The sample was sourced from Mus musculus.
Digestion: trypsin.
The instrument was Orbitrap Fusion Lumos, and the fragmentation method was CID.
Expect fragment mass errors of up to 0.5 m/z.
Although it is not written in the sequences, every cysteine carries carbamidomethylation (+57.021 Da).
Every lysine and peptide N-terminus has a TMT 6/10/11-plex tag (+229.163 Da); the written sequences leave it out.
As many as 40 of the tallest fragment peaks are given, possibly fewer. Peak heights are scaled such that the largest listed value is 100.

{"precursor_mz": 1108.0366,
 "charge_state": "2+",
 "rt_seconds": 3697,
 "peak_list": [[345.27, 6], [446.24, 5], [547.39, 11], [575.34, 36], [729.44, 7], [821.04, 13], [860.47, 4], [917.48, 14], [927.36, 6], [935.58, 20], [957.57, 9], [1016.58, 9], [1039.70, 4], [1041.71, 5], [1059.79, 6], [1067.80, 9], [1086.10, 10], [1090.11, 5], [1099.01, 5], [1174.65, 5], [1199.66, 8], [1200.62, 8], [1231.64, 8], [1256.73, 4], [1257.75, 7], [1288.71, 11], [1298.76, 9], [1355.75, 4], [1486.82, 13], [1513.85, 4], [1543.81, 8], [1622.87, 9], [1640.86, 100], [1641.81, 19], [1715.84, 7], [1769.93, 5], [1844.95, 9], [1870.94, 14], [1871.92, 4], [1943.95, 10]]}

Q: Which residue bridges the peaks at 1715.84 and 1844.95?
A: The step is 129.11; glutamate (E) has residue mass 129.04 and matches it.

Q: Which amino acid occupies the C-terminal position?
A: The residue is arginine (R).

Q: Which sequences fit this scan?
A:
1) DTEPGPTGGGTVGSSGEEVPR - 0.99

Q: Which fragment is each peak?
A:
* 345.27 = b1
* 446.24 = b2
* 547.39 = a3
* 575.34 = b3
* 729.44 = b5
* 821.04 = y18^2+
* 860.47 = y8
* 917.48 = y9
* 1016.58 = y10
* 1041.71 = b9
* 1099.01 = prec-H2O^2+
* 1174.65 = y12
* 1199.66 = b11
* 1231.64 = y13
* 1288.71 = y14
* 1298.76 = b12
* 1355.75 = b13
* 1486.82 = y16
* 1543.81 = y17
* 1622.87 = y18-H2O
* 1640.86 = y18
* 1641.81 = y18 iso1
* 1715.84 = b17
* 1769.93 = y19
* 1844.95 = b18
* 1870.94 = y20
* 1871.92 = y20 iso1
* 1943.95 = b19

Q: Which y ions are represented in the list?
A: y8, y9, y10, y12, y13, y14, y16, y17, y18, y19 and y20.

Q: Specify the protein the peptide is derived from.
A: Protein MTSS 2 (Mtss2, Q6P9S0), residues 367 to 387.